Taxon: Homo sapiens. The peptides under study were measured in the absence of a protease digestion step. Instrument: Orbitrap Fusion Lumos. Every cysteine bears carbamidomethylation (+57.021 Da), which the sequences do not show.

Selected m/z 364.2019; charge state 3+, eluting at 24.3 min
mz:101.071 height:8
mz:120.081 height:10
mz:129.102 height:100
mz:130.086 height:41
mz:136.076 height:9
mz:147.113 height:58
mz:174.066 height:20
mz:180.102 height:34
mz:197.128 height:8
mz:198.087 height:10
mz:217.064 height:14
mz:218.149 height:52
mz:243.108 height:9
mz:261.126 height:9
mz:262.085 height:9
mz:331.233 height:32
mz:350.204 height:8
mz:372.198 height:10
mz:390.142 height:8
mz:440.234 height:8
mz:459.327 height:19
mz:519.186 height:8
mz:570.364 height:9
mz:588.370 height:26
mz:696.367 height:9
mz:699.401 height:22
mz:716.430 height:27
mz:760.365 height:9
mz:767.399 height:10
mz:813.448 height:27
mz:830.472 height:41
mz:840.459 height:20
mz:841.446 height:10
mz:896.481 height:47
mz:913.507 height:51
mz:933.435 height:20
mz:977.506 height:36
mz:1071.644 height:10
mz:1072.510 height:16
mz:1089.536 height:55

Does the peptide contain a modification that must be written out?
Yes, it carries oxidation on M2.

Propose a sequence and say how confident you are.
1) IM(+15.99)NQEKLAK (confidence 0.99)

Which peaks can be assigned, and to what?
129.102 (y(1)-H2O), 147.113 (y(1)), 218.149 (y(2)), 913.507 (y(8)-CH4SO), 130.086 (y(1)-NH3), 830.472 (y(7)), 977.506 (y(8)), 331.233 (y(3)), 716.430 (y(6)), 813.448 (y(7)-NH3), 588.370 (y(5)), 699.401 (y(6)-NH3), 459.327 (y(4)), 243.108 (int NQ), 696.367 (b(6)-CH4SO), 262.085 (int M(+15.99)N), 570.364 (y(5)-H2O), 760.365 (b(6)), 261.126 (b(2)), 197.128 (b(2)-CH4SO), 350.204 (y(6)-NH3 2+), 519.186 (int M(+15.99)NQE), 390.142 (int M(+15.99)NQ), 101.071 (Imm-Q)

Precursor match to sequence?
The theoretical value, m/z 364.2024, yields a relative error of -1.2 ppm.

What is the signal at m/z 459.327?
m/z 459.327 is assigned as y(4), that is, the last 4 residues (KLAK), charge 1+.

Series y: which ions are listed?
y1, y2, y3, y4, y5, y6, y7 and y8.

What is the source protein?
Transcription factor BTF3 (BTF3, P20290), residues 49 to 57.